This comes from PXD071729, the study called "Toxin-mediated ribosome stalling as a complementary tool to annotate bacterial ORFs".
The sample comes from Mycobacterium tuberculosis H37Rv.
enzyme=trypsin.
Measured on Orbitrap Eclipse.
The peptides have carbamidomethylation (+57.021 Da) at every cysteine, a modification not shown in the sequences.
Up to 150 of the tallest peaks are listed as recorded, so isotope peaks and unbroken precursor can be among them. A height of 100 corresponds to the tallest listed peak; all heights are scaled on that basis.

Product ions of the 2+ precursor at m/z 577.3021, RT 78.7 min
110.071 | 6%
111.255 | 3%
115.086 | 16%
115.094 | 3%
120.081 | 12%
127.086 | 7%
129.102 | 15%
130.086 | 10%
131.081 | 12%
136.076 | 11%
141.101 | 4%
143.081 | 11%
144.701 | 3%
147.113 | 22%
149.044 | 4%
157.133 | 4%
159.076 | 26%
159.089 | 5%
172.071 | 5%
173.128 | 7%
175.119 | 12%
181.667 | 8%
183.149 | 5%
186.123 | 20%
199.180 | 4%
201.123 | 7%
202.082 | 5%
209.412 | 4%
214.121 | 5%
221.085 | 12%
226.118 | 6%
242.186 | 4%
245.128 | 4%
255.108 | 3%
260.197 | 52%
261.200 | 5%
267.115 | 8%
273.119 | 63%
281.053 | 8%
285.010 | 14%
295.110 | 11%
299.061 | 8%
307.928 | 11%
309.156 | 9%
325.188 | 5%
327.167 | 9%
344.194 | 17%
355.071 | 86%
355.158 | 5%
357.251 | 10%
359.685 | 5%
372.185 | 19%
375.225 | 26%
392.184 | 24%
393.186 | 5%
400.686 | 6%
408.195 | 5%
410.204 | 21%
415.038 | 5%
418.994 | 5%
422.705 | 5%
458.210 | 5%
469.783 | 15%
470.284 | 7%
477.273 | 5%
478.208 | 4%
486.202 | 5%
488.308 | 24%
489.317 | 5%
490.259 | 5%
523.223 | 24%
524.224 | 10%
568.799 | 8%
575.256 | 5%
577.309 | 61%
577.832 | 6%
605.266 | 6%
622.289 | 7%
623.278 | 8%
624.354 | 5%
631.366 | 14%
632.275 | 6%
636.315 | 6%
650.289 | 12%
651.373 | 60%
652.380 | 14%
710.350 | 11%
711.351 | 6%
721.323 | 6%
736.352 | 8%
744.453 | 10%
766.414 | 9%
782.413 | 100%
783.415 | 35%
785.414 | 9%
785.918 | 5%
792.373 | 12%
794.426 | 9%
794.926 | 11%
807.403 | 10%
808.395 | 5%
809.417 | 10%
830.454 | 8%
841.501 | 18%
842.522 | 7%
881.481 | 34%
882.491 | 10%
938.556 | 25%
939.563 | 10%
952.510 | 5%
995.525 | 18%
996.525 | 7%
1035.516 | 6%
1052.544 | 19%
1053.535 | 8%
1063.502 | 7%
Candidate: TGNVMYLDIK
Probability: 0.99
Alternative assignments: none found
Molecular formula: C51H84N12O16S
Theoretical neutral mass: 1152.5849 Da
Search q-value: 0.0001
Protein match: ESX-1 secretion system protein EccCa1 (eccCa1, P9WNB3)
Position in protein: 455-464
Taxon: Mycobacterium tuberculosis
Observed mass: 1152.590 Da
Order not shown by the fragments: none
Interpreted peaks:
ion	m/z
y_1-H2O	129.102
y_1-NH3	130.086
a_2	131.081
imm Y	136.076
y_1	147.113
b_2	159.076
y_2-H2O	242.186
a_3	245.128
b_3-H2O	255.108
y_2	260.197
y_2 iso1	261.200
b_3	273.119
a_4	344.194
b_4-NH3	355.158
b_4	372.185
y_3	375.225
YLD internal	392.184
YLD internal iso1	393.186
MYL internal	408.195
b_5-NH3	486.202
y_4	488.308
MYLD internal	523.223
MYLD internal iso1	524.224
y_5	651.373
y_5 iso1	652.380
y_6	782.413
y_6 iso1	783.415
y_7	881.481
y_7 iso1	882.491
y_8	995.525
y_8 iso1	996.525
y_9-NH3	1035.516
y_9	1052.544
Probably co-isolated: AAGPADHTAPPIIEELK (3+, m/z 577.31): b_2 143.081, y_5 631.366, b_8 721.323, y_6 744.453, y_7 841.501, y_8 938.556